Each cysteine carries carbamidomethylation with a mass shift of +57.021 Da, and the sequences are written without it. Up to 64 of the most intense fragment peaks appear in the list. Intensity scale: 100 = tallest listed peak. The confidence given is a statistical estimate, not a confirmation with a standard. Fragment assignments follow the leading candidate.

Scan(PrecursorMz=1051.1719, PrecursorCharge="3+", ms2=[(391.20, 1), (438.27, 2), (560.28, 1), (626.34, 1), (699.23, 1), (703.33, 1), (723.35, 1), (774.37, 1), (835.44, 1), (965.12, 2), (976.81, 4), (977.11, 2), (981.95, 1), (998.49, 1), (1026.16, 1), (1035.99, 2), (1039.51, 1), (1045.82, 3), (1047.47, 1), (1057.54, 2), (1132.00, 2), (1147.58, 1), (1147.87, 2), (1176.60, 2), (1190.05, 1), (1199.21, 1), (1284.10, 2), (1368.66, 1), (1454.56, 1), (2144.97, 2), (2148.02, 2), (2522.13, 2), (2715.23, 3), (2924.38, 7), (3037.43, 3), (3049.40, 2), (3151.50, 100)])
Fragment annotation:
774.37,y(15)²⁺
2144.97,y(21)
1284.10,y(25)²⁺
2924.38,y(28)
438.27,b(4)
2522.13,b(24)
998.49,y(20)-H2O²⁺
3151.50,precursor
Leading candidate: INPLFGHLDMHSGGQSGPMHGFGFGLPTSR, about even
Observed mass: 3150.494 Da

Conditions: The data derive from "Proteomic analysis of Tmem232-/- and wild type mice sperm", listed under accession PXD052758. Sample: Mus musculus. Sample conditions: material: sperm from caudal epididymis; time: 8 weeks old; multiplexed genotypes: Tmem232 knockout and wild type. Proteins were cut into peptides with trypsin. Instrument: timsTOF Pro. Fragments with a clear isotope pattern were recalculated as singly charged ions.